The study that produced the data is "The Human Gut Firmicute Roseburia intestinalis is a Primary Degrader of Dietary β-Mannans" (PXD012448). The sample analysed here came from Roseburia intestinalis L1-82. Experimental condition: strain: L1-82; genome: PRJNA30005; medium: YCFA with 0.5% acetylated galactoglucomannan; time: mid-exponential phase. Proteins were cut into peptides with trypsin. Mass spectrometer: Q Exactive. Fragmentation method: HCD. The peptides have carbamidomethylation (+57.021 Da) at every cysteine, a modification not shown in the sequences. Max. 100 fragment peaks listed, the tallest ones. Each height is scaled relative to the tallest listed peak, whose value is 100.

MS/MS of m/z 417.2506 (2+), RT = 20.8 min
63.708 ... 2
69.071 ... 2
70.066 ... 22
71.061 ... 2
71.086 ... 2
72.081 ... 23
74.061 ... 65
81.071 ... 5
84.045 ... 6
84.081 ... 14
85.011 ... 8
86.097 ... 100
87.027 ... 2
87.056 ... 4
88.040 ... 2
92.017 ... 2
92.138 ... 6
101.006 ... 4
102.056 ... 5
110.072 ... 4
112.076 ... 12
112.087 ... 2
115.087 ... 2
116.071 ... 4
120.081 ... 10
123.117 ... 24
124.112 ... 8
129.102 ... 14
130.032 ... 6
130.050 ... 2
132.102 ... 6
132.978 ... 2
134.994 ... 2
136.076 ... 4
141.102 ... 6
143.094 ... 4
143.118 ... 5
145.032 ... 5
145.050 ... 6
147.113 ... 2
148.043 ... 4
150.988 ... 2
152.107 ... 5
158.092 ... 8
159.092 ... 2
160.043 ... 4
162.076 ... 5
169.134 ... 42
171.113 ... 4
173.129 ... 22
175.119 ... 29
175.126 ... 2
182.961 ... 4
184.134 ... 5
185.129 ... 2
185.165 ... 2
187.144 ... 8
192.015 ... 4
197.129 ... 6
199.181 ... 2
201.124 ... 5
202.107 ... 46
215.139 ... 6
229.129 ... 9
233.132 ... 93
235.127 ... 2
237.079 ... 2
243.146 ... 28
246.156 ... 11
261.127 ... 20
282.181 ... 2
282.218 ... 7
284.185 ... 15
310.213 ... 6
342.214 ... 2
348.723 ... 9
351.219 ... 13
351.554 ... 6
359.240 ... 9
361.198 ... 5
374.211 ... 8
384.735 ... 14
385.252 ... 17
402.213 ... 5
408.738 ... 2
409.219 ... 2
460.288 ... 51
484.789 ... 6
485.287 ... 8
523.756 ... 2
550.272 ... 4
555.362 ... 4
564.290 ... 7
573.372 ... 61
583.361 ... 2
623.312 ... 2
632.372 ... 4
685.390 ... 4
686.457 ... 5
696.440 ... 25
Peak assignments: 74.061 is immonium T, 86.097 is immonium L/I, 112.087 is immonium R-NH3, 158.092 is y(1)-NH3+, 175.119 is y(1)+, 197.129 is b(2)-CH4SO+, 229.129 is y(2)-NH3+, 233.132 is a(2)+, 246.156 is y(2)+, 261.127 is b(2)+, 310.213 is b(3)-CH4SO+, 342.214 is y(3)-NH3+, 359.240 is y(3)+, 374.211 is b(3)+, 385.252 is precursor-CH4SO++, 408.738 is precursor-NH3++, 460.288 is y(4)+, 555.362 is y(5)-H2O+, 573.372 is y(5)+, 686.457 is y(6)+
Best hit: M[Oxidation]IITIAR
Chance of being right: 0.99
Elemental formula: C36H68N10O10S; Mass error: +3.1 ppm; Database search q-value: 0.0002; Source protein: Cytidylate kinase (cmk_7, C7G862); Taxon: Roseburia intestinalis